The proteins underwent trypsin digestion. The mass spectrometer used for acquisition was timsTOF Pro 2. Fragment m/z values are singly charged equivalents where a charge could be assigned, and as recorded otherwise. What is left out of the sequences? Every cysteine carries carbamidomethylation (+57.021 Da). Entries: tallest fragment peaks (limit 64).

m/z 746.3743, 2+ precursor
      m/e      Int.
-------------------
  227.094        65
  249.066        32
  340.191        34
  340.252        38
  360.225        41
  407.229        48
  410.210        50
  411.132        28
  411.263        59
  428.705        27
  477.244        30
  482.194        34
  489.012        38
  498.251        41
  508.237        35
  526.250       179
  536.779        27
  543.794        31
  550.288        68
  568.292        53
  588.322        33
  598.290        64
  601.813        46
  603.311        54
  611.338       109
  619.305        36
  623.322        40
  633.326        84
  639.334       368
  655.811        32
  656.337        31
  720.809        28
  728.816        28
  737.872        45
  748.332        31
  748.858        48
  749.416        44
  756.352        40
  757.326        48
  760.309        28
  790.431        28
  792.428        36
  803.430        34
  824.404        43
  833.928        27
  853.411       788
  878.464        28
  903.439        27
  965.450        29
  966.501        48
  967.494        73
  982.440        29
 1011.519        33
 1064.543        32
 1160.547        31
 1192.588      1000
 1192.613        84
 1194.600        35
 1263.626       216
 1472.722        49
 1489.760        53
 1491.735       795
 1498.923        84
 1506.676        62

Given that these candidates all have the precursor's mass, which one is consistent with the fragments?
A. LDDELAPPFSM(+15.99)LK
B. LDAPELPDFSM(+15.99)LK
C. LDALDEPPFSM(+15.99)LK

Option B: LDAPELPDFSM(+15.99)LK.

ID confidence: 0.99
Peak labels: y3 (407.229) | a5 (498.251) | b5-H2O (508.237) | b5 (526.250) | a6 (611.338) | y5-H2O (623.322) | b6 (639.334) | y6 (756.352) | y7 (853.411) | y8 (966.501) | y10 (1192.588) | y11 (1263.626) | parent (1491.735)